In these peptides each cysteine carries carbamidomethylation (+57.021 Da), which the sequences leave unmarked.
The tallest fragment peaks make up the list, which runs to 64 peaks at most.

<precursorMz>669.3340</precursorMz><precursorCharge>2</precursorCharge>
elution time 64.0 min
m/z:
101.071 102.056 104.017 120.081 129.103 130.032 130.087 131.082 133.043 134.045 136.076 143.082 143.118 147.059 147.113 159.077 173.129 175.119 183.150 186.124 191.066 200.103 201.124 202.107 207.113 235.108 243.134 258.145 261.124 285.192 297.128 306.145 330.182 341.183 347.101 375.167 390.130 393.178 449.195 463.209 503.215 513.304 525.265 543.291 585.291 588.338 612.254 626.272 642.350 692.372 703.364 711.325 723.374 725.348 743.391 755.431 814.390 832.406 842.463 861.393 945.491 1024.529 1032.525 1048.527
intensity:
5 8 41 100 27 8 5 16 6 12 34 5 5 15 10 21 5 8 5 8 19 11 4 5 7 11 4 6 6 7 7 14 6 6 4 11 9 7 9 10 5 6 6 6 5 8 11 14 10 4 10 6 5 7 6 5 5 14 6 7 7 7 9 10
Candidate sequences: {"SAFSLEDGKLVGD": "99%"}
Mods: none | Theoretical neutral mass: 1336.6511 Da | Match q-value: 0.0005 | Protein: Ferredoxin component (Esi_0059_0038, D8LQ48) | Organism: Ectocarpus siliculosus | Termini: one end was not made by the enzyme
Ions assigned: 102.056 is imm(E), 120.081 is imm(F), 131.082 is a2, 134.045 is y1, 159.077 is b2, 191.066 is y2, 306.145 is b3, 375.167 is b4-H2O, 393.178 is b4, 513.304 is y5-H2O, 588.338 is y6, 703.364 is y7, 814.390 is y8-H2O, 832.406 is y8, 945.491 is y9, 1032.525 is y10, 1048.527 is b10

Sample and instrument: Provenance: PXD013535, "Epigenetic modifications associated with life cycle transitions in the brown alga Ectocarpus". In terms of species, the sample is from Ectocarpus siliculosus. Recorded for this sample: strain: Ec32; material: histones from isolated nuclei; extract: acid-extracted histones, SDS-PAGE gel band, protease digest. Proteolytic enzyme: trypsin. These are HCD spectra acquired on Q Exactive HF-X.